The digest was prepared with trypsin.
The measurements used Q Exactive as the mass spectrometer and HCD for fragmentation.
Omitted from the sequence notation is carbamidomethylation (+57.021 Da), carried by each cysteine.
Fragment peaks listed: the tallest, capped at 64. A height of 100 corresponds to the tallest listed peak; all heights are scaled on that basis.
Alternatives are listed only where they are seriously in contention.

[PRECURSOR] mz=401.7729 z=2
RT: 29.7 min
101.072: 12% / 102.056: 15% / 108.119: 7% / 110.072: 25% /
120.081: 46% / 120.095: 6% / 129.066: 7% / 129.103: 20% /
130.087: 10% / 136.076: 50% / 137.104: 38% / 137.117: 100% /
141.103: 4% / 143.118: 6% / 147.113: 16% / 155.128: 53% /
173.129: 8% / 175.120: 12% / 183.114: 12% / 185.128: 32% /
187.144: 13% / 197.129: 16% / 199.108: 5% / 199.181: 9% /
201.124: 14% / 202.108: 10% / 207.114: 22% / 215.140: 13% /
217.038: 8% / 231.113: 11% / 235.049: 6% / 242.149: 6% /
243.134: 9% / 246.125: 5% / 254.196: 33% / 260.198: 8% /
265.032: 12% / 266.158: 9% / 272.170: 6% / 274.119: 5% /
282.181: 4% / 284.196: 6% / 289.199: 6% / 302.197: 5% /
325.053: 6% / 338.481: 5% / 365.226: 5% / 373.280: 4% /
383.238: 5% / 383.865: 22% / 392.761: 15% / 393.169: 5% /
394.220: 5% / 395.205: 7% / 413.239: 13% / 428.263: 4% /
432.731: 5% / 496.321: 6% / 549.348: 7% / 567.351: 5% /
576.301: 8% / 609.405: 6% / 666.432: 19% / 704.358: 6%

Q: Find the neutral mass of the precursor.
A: Computed: 801.531 Da. Method: (m/z − 1.00728) × 2.

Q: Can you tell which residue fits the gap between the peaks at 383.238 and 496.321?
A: The residue matching the gap of 113.083 is leucine or isoleucine (L/I), residue mass 113.084.

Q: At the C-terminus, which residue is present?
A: Lysine, i.e. K.

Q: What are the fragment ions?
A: 137.117: y1-H2O+, 155.128: y1+, 254.196: y2+, 666.432: y6+, 392.761: precursor-H2O++, 102.056: imm(E), 549.348: b5+, 609.405: y5+, 496.321: y4+, 383.238: y3+, 365.226: y3-H2O+

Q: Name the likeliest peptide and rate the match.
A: K[+8.0142]GLIEVK[+8.0142] (0.99)

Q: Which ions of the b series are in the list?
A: b5.

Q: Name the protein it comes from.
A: Acetyl-CoA acetyltransferase, cytosolic (ACAT2, Q9BWD1, Homo sapiens), residues 211 to 217.